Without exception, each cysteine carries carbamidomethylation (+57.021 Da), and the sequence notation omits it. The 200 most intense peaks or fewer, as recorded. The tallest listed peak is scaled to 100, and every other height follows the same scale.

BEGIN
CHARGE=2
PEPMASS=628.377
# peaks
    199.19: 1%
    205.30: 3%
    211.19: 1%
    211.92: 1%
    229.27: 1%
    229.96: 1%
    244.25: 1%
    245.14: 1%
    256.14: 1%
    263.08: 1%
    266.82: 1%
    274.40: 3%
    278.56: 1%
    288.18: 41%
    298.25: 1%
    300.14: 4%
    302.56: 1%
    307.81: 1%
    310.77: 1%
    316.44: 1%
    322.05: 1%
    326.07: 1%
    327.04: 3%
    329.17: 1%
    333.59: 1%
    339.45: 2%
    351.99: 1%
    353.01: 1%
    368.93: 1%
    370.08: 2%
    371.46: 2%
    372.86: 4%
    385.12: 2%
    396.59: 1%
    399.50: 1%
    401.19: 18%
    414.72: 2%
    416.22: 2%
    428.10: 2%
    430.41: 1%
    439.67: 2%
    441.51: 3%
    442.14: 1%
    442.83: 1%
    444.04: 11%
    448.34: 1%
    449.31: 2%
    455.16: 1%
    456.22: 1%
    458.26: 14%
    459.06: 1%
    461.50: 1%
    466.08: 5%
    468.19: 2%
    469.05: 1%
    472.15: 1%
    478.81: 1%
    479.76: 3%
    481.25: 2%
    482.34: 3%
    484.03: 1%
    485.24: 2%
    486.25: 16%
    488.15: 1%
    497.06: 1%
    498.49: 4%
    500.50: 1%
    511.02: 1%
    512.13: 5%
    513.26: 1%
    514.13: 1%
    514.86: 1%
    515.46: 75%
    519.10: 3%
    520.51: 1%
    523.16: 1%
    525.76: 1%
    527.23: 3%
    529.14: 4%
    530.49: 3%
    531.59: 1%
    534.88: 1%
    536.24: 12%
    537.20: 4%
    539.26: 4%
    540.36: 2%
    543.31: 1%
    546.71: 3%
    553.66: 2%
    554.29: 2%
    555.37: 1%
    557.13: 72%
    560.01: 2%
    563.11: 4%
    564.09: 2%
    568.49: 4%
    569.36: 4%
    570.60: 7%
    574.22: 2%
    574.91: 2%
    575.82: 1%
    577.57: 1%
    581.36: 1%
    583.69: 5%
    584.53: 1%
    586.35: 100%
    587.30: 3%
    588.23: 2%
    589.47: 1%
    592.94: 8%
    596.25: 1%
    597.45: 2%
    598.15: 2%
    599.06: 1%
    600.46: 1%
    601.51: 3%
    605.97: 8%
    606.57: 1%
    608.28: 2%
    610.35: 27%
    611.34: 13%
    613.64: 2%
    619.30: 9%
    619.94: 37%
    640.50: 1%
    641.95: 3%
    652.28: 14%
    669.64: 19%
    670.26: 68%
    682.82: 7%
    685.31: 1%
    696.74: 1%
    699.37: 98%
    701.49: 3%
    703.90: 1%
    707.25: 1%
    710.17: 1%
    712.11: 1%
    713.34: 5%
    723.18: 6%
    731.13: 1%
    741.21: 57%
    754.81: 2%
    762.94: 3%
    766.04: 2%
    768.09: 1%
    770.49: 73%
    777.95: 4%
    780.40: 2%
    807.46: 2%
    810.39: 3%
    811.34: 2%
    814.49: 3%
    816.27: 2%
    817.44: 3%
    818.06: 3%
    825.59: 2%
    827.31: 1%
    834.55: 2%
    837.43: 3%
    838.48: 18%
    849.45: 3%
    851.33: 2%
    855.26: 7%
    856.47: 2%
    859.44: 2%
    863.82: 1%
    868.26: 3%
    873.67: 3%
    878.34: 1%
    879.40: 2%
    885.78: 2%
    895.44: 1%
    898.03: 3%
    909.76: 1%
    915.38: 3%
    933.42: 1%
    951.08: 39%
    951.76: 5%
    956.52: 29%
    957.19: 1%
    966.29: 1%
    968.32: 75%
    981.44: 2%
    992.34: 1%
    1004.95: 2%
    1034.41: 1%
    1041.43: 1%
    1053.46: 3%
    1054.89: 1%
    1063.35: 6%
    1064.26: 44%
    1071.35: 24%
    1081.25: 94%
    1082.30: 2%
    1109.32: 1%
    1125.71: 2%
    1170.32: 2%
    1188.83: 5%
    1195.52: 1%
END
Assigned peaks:
y2+ +LR 288.18
y3+ +L 401.19
y4+ +N 515.46
y5+ +A 586.35
y6+ +I 699.37
y7+ +A 770.49
y8+ +W 956.52
y9+ +D 1071.35
y9++ 536.24
b3+ +ALD 300.14
b4+ +W 486.25
b5+ +A 557.13
b6+ +I 670.26
b7+ +A 741.21
b8+ +N 855.26
b9+ +L 968.32
b4-H2O+ 468.19
b5-H2O+ 539.26
b6-H2O+ 652.28
b8-H2O+ 837.43
b8-NH3+ 838.48
a4+ 458.26
parent-H2O++ 619.30
b4-H2O+ isotope 469.05
y5+ isotope 587.30
Proposed sequence: ALDWAIANLLR
Chance of being right: 99%
Molecular formula: C58H94N16O15; Theoretical neutral mass: 1254.7085 Da; Explained intensity: 57%; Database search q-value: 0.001; Neutral mass: 1254.739 Da; Stretches of unproven order: A1-L2, L10-R11

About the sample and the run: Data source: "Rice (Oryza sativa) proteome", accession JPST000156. The sample originates from Oryza sativa. The sample: material: undifferentiated cultured cells; extract: tryptic digest; fraction: SCX fraction 5. Peptides were produced with trypsin as the protease. The spectra were recorded on LTQ Orbitrap. Fragment m/z values are accurate only to about 0.5.